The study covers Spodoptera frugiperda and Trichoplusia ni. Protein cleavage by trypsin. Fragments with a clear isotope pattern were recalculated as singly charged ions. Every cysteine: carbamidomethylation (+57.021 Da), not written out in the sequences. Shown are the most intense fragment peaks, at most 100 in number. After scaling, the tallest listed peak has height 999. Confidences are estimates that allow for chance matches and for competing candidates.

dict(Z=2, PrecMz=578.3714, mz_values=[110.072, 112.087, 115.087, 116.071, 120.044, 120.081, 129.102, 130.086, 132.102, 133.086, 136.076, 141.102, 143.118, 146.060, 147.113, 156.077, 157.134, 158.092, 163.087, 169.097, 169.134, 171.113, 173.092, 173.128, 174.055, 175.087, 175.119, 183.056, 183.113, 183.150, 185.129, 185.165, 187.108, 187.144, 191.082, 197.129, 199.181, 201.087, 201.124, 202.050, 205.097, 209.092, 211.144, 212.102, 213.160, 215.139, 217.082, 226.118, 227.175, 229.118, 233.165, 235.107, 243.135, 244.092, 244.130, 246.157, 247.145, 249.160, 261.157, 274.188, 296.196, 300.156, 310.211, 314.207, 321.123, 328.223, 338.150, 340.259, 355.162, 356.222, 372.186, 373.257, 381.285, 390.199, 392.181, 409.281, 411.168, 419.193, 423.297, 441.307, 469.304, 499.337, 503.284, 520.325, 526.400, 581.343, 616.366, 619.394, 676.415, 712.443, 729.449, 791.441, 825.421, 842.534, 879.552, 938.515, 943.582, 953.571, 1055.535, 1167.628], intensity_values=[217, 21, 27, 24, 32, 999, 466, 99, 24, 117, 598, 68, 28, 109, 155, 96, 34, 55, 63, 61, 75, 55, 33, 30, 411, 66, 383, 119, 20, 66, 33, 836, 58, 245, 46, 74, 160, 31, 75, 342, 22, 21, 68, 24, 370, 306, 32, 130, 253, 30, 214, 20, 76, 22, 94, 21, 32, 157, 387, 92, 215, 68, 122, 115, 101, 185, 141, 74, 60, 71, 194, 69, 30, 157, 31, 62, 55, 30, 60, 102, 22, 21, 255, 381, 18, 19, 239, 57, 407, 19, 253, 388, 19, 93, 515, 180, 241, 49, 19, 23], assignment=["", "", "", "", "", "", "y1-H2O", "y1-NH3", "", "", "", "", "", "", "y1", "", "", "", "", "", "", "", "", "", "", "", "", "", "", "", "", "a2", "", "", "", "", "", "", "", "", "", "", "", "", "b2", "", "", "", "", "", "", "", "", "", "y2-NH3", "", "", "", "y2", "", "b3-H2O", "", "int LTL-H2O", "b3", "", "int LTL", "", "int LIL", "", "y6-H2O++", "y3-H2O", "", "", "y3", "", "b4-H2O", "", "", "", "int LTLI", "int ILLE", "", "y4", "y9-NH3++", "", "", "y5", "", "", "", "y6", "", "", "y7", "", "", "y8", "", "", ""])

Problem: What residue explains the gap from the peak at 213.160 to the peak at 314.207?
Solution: Here the gap is 101.047, a match for threonine (T) with its residue mass of 101.048.

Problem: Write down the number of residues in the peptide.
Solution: 10 residues.

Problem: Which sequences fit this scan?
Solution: {"VLTLILLENK": "firm"}

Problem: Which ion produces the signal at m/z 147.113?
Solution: m/z 147.113 is due to y1, that is, the last residue (K), charge 1+.